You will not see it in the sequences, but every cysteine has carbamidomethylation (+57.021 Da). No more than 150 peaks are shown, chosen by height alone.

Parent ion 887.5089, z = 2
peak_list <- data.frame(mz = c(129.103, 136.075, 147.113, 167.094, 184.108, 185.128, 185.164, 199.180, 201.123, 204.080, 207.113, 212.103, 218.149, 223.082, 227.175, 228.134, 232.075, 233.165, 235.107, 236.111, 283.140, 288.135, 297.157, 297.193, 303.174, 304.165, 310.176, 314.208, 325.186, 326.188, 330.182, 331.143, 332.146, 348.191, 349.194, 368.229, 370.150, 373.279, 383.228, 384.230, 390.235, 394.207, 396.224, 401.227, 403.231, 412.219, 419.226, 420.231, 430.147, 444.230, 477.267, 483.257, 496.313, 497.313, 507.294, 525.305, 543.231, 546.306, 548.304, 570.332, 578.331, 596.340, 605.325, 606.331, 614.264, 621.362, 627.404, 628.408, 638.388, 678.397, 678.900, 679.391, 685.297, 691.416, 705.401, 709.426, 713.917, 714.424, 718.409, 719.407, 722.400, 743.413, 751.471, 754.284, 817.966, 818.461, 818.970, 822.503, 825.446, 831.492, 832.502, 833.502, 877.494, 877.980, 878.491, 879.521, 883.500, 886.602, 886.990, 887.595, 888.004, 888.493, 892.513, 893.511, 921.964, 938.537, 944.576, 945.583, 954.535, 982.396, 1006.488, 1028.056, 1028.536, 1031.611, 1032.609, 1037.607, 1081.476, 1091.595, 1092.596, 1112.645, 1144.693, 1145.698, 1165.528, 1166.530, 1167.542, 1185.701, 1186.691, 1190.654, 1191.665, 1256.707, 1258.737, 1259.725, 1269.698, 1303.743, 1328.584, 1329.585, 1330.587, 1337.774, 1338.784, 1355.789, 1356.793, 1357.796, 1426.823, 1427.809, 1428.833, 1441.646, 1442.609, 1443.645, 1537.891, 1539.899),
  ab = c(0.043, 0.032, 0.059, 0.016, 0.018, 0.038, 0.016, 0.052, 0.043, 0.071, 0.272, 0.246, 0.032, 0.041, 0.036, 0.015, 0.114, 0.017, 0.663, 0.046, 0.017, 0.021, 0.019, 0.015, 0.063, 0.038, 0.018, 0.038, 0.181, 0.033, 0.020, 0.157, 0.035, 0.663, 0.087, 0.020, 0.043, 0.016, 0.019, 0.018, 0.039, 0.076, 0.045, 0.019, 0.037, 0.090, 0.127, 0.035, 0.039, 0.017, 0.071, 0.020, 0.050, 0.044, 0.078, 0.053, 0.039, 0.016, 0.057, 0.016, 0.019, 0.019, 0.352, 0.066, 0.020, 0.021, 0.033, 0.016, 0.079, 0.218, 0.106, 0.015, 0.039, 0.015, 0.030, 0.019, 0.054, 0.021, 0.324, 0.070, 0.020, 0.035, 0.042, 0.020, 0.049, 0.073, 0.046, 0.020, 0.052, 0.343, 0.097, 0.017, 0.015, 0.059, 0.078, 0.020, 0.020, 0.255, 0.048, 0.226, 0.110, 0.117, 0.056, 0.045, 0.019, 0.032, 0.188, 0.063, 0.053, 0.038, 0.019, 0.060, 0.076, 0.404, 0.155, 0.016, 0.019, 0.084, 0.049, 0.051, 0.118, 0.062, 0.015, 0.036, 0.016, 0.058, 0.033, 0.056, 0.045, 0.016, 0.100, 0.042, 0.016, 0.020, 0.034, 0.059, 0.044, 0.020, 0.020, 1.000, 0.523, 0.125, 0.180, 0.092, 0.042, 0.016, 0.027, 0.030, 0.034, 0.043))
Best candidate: SFIAPNLSIIIGASTAAK (prob. 0.99)
Modifications: none
Theoretical neutral mass: 1773.0036 Da
Precursor error: -0.2 ppm
Intensity explained: 66%
Backbone bonds with an ion: 15 of 17
Species: Homo sapiens
Order not shown by the fragments: S1-F2, T15-A16
Matched peaks: 129.10 = y1-H2O; 147.11 = y1; 184.11 = internal PN-CO; 185.13 = internal IA; 199.18 = internal II-CO; 201.12 = y2-NH3; 207.11 = a2; 212.10 = internal PN; 218.15 = y2; 227.18 = internal II; 228.13 = internal NL; 235.11 = b2; 236.11 = b2 isotope; 283.14 = internal APN; 314.21 = internal LSI; 325.19 = internal PNL; 326.19 = internal PNL isotope; 330.18 = b3-H2O; 348.19 = b3; 349.19 = b3 isotope; 390.24 = y4; 396.22 = internal IAPN; 412.22 = internal PNLS; 419.23 = b4; 420.23 = b4 isotope; 477.27 = y5; 525.31 = internal PNLSI; 548.30 = y6; 605.33 = y7; 606.33 = y7 isotope; 621.36 = y13-NH3++; 638.39 = internal PNLSII; 678.40 = y14++; 678.90 = y14++ isotope; 705.40 = y15-NH3++; 713.92 = y15++; 714.42 = y15++ isotope; 718.41 = y8; 719.41 = y8 isotope; 743.41 = b7; 831.49 = y9; 832.50 = y9 isotope; 833.50 = y9 2nd isotope; 944.58 = y10; 945.58 = y10 isotope; 1031.61 = y11; 1032.61 = y11 isotope; 1144.69 = y12; 1145.70 = y12 isotope; 1258.74 = y13; 1337.77 = y14-H2O; 1338.78 = y14-H2O isotope; 1355.79 = y14; 1356.79 = y14 isotope; 1357.80 = y14 2nd isotope; 1426.82 = y15; 1539.90 = y16

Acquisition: Source species: Homo sapiens. The sample: run type: fraction series; strain: Hep3B; material: cells; health: hepatocellular carcinoma; method: Q Exactive, data-dependent LC-MS/MS; fraction: fraction 21. Fragmentation = HCD.